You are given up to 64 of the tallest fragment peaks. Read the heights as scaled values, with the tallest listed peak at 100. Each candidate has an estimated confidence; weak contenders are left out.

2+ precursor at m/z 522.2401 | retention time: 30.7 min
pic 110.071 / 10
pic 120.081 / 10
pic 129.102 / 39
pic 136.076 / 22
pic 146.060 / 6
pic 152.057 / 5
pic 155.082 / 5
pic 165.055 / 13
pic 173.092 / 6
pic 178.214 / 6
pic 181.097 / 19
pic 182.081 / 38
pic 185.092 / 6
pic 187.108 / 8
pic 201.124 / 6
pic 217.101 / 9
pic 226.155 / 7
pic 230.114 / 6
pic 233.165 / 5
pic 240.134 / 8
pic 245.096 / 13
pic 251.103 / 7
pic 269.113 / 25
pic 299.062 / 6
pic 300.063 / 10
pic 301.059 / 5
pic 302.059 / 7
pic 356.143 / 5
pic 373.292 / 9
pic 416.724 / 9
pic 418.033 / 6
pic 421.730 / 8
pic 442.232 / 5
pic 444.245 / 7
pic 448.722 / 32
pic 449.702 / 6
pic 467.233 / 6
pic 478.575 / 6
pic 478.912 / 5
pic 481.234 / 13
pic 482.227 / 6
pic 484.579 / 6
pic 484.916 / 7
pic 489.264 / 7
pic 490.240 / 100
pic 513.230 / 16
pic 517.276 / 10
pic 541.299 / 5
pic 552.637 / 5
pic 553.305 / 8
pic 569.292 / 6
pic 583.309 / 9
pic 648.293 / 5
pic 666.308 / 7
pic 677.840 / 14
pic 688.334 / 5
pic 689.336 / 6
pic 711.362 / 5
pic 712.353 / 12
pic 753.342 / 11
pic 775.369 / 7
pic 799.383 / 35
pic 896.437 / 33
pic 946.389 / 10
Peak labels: 182.081 y1; 269.113 y2; 356.143 y3; 583.309 y5; 712.353 y6; 799.383 y7; 896.437 y8; 448.722 y8++; 245.096 b2; 688.334 b6; 775.369 b7; 251.103 y2-H2O; 181.097 b2-CH4SO; 217.101 a2; 490.240 parent-CH4SO++; 513.230 parent-H2O++; 442.232 int PSEK; 444.245 int SEKV; 541.299 int PSEKV; 136.076 imm Y
Best hit: M(ox)PSEKVSSY
How sure: 99%
Modifications: oxidation on M1
Chemical formula: C44H70N10O17S
Error: +1.5 ppm
Intensity explained: 54%
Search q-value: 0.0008

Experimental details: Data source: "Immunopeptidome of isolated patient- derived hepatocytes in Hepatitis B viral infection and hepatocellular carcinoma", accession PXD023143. The biological material was derived from Homo sapiens. Sample conditions: extract: HLA-I bound peptides (immunoprecipitation). Prep note: protease digestion skipped. Note that the data were acquired on Orbitrap Fusion Lumos with HCD fragmentation.